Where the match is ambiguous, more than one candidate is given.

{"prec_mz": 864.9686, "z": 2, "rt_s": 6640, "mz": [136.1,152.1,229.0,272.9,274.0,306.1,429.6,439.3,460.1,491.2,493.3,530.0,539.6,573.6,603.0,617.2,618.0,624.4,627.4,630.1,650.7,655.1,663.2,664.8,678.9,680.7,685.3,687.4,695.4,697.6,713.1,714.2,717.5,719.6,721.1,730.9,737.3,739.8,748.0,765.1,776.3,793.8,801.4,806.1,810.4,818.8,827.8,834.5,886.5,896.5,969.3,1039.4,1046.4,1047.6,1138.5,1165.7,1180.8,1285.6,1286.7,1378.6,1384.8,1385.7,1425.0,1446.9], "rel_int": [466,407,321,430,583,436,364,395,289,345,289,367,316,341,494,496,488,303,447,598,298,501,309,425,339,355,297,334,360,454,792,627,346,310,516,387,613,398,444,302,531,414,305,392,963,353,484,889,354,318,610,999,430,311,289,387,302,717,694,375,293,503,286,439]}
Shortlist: {"TDGAVFVAGTPLAVTGPR": "high, 90%"}
PTMs: none; Calculated monoisotopic mass: 1727.9206 Da; Error: +1.2 ppm; Matched intensity: 16%; Bonds covered: 6 of 17; Neutral mass: 1727.923 Da; Residues the ladder does not order: T1-G3, A8-T10, P11-R18
Peak identities:
b(3)	274.0
y(8)	810.4
y(11)	1039.4
y(12)	1138.5
y(13)	1285.6
y(13) isotope	1286.7
y(14)	1384.8

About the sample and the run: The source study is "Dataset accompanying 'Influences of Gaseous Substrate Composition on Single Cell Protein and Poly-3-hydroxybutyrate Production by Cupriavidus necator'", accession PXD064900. Sample organism: Cupriavidus necator H16. Cupriavidus necator was grown in bioreactors on different H2:CO2 gas ratios (1:1, 3:1, 8:1) to study single cell protein and PHB production. Cell pellets were sampled on days 0, 1 and 7 for label-free proteomics to compare protein expression across gas ratios and time. Recorded for this sample: strain: H16 (ATCC 17699); material: cell pellet; medium: defined minimal medium DSM 55 modified. The digestion used trypsin. Recorded on Orbitrap Fusion Lumos. The fragment scans are low resolution (about ±0.5 m/z).